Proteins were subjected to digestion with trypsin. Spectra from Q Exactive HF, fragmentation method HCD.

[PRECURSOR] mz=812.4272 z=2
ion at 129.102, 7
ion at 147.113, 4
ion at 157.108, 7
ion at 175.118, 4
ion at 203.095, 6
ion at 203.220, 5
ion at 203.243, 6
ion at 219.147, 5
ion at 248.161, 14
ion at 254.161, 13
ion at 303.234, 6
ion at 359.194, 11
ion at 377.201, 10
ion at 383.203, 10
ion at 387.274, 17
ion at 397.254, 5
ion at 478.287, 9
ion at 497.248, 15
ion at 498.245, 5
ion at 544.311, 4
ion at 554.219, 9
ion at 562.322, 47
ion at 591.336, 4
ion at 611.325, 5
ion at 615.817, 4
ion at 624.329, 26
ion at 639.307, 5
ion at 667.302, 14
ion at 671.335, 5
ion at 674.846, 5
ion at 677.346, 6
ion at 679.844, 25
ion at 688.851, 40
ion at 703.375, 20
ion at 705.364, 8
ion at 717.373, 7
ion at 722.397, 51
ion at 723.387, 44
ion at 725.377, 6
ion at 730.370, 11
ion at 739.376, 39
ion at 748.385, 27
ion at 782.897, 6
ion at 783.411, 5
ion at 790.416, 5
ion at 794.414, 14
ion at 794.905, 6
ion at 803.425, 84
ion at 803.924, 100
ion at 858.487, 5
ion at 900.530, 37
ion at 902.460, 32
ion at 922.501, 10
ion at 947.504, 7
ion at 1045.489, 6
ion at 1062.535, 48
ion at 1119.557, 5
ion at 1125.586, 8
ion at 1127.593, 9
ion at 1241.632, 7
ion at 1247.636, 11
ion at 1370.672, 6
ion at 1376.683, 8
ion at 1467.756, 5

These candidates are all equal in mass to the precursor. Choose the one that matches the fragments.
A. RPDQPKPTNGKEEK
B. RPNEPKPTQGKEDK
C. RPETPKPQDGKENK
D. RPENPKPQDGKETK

Candidate D: RPENPKPQDGKETK. Matched b and y ions stand at 10 for A, 9 for B, 7 for C and 22 for D.

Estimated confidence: 99%
Ion assignments: 129.102 = y1-H2O | 147.113 = y1 | 248.161 = y2 | 254.161 = b2 | 359.194 = y3-H2O | 377.201 = y3 | 383.203 = b3 | 497.248 = b4 | 544.311 = y5-H2O | 562.322 = y5 | 615.817 = b11-NH3(2+) | 624.329 = b11(2+) | 677.346 = y6 | 679.844 = b12-H2O(2+) | 688.851 = b12(2+) | 705.364 = b6-NH3 | 722.397 = b6 | 725.377 = y13-H2O(2+) | 730.370 = b13-H2O(2+) | 739.376 = b13(2+) | 803.425 = precursor-H2O(2+) | 803.924 = precursor-NH3(2+) | 902.460 = y8 | 947.504 = b8 | 1062.535 = b9 | 1119.557 = b10 | 1127.593 = y10 | 1241.632 = y11 | 1247.636 = b11 | 1370.672 = y12 | 1376.683 = b12 | 1467.756 = y13